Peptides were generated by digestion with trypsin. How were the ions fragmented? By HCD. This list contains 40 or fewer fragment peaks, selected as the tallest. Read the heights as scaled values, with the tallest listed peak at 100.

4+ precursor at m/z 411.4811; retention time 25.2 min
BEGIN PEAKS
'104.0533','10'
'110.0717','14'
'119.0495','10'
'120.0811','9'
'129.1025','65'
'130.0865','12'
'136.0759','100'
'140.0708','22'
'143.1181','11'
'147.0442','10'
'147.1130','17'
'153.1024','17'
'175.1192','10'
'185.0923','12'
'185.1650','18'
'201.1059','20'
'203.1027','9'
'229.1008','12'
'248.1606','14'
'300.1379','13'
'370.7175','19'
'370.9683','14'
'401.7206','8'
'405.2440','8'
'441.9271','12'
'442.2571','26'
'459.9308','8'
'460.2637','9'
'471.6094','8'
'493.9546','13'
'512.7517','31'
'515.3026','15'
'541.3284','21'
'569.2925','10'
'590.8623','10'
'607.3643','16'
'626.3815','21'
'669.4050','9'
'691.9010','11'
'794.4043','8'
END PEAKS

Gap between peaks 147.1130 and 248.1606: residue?
The spacing comes out at 101.0476. That corresponds to threonine (T), residue mass 101.0477.

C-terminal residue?
K, lysine.

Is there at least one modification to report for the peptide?
No modification to report.

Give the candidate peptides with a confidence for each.
YPMAVGLNKGHKVTK, 0.90

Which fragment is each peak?
imm(M) 104.0533
imm(H) 110.0717
y1-H2O 129.1025
y1-NH3 130.0865
imm(Y) 136.0759
y1 147.1130
y2 248.1606
int. PMA 300.1379
y14(4+) 370.7175
y14(4+)+i 370.9683
y14(3+) 493.9546
y10(2+) 541.3284
y11(2+) 590.8623
y12(2+) 626.3815
y6 669.4050
y13(2+) 691.9010